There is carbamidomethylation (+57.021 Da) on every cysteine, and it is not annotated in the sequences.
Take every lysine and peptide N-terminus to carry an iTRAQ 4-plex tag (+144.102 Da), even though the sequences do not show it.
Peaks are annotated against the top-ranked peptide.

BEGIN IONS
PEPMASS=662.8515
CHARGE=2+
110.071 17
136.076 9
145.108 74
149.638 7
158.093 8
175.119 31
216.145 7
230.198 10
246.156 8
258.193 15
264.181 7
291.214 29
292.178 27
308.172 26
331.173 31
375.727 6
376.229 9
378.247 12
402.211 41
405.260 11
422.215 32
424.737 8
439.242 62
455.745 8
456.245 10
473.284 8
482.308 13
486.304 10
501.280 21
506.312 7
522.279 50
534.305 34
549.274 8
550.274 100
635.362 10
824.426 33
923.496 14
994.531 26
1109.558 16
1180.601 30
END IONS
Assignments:
ion	m/z
y1	175.119
y7	824.426
y8	923.496
y9	994.531
y10	1109.558
b1	216.145
b2	331.173
b3	402.211
b4	501.280
y1-NH3	158.093
a4	473.284
Y immonium	136.076
cleaved tag	145.108
Peptide: ADAVYTGLNTR (confident)
Modified residues: only the fixed ones; Monoisotopic mass: 1323.6905 Da; Error: -1.5 ppm; Bond coverage: 5 of 10; Order not shown by the fragments: Y5-T10

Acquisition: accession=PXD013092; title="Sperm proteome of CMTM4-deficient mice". The biological source of the sample is Mus musculus. Conditions of this sample: material: sperm; itraq mix: Cmtm4 knockout and wild type. Protease used: trypsin. For these measurements the instrument was Q Exactive.